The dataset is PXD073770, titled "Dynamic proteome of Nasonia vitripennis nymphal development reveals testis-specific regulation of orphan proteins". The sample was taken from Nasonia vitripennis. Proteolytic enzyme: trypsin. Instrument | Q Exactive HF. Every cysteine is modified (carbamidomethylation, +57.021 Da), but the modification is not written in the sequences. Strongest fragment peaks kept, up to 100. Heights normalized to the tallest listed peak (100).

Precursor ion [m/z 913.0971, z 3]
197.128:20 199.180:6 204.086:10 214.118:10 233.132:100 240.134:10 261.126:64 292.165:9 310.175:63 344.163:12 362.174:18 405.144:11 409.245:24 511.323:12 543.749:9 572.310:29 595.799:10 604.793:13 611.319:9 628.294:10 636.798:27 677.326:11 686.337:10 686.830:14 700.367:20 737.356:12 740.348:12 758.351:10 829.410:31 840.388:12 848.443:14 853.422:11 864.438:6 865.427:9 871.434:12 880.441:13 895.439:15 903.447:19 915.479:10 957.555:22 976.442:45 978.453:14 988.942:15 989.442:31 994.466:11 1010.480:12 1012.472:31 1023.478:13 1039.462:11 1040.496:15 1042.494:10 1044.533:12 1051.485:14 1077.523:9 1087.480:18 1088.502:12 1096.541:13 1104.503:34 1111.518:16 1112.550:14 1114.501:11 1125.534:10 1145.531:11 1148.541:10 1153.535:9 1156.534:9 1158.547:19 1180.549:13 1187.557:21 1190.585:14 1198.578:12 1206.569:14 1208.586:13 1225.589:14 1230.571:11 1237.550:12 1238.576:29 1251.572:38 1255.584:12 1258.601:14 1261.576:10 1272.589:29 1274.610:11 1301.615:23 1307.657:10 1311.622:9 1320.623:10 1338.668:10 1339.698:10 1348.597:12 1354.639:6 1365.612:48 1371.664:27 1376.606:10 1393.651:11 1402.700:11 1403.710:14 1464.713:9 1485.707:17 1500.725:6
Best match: LNYQPREEDLIEGEGEQGEQTFR - 90%
PTMs: none | Precursor mass error: +2.5 ppm | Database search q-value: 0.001 | Neutral mass: 2736.269 Da | Residues whose order the peaks leave open: L1-N2, Y3-D9, G13-E14, G18-R23
Ion assignments:
y8-H2O: 976.44
b8-H2O: 1012.47
b11: 1371.66
y9: 1051.49
b10: 1258.60
y6: 737.36
y11: 1237.55
y12-H2O: 1348.60
y21 2+: 1255.58
y13 2+: 740.35
y8: 994.47
b9: 1145.53
b11 2+: 686.34
y7: 865.43
b11-NH3: 1354.64
b12: 1500.73